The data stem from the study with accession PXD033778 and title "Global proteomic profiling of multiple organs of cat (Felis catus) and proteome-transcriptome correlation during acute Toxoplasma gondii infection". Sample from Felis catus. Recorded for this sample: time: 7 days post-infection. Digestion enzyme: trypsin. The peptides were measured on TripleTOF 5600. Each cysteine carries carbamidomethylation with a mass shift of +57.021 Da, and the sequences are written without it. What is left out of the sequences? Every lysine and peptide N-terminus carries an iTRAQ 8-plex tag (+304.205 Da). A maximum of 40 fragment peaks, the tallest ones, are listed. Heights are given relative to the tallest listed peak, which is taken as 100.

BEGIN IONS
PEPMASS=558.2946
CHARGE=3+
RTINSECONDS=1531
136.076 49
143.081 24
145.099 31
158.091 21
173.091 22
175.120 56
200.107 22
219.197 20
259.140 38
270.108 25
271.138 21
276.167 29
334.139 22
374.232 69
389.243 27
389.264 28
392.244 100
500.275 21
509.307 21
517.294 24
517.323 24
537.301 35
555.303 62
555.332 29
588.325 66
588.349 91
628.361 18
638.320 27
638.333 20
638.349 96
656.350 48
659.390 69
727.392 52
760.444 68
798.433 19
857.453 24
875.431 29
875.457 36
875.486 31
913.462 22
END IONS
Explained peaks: {"136.076": "imm(Y)", "143.081": "internal AA", "145.099": "internal TA-CO", "158.091": "y1-NH3", "173.091": "internal TA", "175.120": "y1", "259.140": "y2-NH3", "271.138": "internal AAQ", "276.167": "y2", "392.244": "b1", "500.275": "y4-NH3", "537.301": "b2-H2O", "555.303": "b2", "588.349": "y5", "628.361": "a3", "638.349": "b3-H2O", "656.350": "b3", "659.390": "y6", "727.392": "b4", "760.444": "y7", "798.433": "b5", "857.453": "y8-H2O", "875.457": "y8", "913.462": "b6"}
Ranking:
* SYTAADTAAQITR, 0.99
Precursor mass error: -6.9 ppm
Explained intensity: 68%
Neutral mass: 1671.862 Da
Residues the ladder does not order: A9-I11